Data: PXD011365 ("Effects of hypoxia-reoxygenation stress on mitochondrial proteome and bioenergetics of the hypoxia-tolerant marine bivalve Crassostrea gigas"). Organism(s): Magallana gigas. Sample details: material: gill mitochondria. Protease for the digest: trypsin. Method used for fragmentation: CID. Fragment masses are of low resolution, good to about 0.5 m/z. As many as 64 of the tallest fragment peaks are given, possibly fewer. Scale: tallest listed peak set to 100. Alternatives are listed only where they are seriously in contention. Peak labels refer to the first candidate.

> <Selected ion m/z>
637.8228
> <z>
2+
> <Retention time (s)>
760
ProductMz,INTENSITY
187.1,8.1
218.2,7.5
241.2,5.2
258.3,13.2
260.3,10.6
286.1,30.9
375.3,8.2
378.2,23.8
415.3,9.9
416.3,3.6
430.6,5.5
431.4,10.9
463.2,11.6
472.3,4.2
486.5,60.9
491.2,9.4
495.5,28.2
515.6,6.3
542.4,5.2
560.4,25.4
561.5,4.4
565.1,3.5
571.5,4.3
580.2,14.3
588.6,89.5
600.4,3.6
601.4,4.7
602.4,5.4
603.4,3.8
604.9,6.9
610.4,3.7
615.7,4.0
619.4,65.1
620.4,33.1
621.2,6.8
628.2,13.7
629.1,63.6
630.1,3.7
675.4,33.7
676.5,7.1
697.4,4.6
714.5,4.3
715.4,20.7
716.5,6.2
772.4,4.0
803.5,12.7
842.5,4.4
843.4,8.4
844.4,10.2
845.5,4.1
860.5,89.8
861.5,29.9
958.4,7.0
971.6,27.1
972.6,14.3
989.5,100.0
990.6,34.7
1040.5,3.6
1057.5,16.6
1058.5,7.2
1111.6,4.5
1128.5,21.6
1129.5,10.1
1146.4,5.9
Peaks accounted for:
218.2: y2
258.3: a2
286.1: b2
415.3: b3
416.3: b3 M+1
431.4: y4
472.3: b4
486.5: y9-H2O++
495.5: y9++
542.4: y5-H2O
560.4: y5
561.5: y5 M+1
588.6: y10++
600.4: b5
629.1: precursor-H2O++
675.4: y6
676.5: y6 M+1
697.4: b6-H2O
715.4: b6
716.5: b6 M+1
803.5: y7
842.5: y8-H2O
843.4: y8-NH3
844.4: b7
845.5: b7 M+1
860.5: y8
861.5: y8 M+1
958.4: b8
971.6: y9-H2O
989.5: y9
990.6: y9 M+1
1040.5: b9-NH3
1057.5: b9
1058.5: b9 M+1
1111.6: b10-NH3
1128.5: b10
1129.5: b10 M+1
Proposed sequence: VWEGKDENVAK
Confidence in the match: 0.99
PTMs: none | Elemental formula: C56H87N15O19 | Calculated mass: 1273.6303 Da | Cleavages seen: 10 of 10 | Precursor neutral mass: 1273.631 Da | Residues the ladder does not order: none